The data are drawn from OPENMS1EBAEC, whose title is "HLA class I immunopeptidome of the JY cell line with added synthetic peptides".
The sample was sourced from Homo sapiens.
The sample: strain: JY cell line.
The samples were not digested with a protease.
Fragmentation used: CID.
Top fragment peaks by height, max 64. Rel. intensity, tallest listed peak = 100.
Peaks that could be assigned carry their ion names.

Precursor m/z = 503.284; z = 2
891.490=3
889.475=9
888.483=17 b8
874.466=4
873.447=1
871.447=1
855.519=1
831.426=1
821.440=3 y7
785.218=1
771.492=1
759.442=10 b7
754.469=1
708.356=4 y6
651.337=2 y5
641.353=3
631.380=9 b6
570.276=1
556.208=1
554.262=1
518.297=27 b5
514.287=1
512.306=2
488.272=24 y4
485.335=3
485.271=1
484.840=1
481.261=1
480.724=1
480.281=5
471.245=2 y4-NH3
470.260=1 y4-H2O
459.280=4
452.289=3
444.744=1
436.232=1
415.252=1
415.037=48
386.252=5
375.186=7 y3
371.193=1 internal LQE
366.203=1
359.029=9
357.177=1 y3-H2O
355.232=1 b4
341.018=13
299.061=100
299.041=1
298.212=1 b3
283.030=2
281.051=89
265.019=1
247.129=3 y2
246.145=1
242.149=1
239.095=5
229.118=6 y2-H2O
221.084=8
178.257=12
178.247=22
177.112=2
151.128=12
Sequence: ALLGYLQEV (prob. 99%)
From protein: Protrudin (ZFYVE27, Q5T4F4); Location: 104-112; Species: Homo sapiens; Neutral mass: 1004.553 Da; Order taken from the database: A1-L2